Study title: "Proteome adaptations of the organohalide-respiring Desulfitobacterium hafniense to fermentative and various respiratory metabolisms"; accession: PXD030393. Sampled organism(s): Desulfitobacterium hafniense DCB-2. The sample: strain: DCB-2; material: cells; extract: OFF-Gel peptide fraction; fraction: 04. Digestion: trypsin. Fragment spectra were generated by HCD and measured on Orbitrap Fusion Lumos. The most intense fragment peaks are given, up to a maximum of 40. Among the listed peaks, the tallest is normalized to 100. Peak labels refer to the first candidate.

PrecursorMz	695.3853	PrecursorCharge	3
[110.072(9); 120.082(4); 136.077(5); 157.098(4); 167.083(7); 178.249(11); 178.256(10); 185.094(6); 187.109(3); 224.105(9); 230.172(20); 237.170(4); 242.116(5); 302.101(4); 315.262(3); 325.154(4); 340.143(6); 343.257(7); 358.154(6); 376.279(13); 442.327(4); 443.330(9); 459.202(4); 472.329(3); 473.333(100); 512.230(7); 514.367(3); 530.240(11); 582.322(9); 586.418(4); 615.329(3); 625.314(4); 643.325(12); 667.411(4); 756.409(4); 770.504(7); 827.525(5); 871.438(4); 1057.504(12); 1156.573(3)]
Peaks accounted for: y2+ 473.33; whole tag 230.17; y1+ 376.28; b6+ 643.33; b10+ 1057.50; b5+ 530.24; imm(H) 110.07; internal GPS-H2O 224.11; y5+ 770.50; internal PS-H2O 167.08; b5-H2O+ 512.23; b3-H2O+ 340.14; b3+ 358.15; internal PS 185.09; imm(Y) 136.08; internal GPS 242.12; y6+ 827.53; internal PS-CO 157.10; b8+ 871.44; b6-H2O+ 625.31; y2++ 237.17; y3+ 586.42; b7+ 756.41; b4+ 459.20; internal DAD 302.10; a6+ 615.33; b11+ 1156.57
Matches:
1) GYHTAILDADVTGPSIPK(+229.16): high
Modifications: a TMT 6/10/11-plex tag on K18; Elemental formula: C91[13C]4H151N22[15N]O29; Calculated monoisotopic mass: 2083.1153 Da; Error: +9.0 ppm; Matched intensity: 79%; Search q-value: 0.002; Protein match: Iron-sulfur cluster carrier protein (Dhaf_1985, B8FRB0); Location: 66-83; Order taken from the database: G1-H3, A9-D10, P14-S15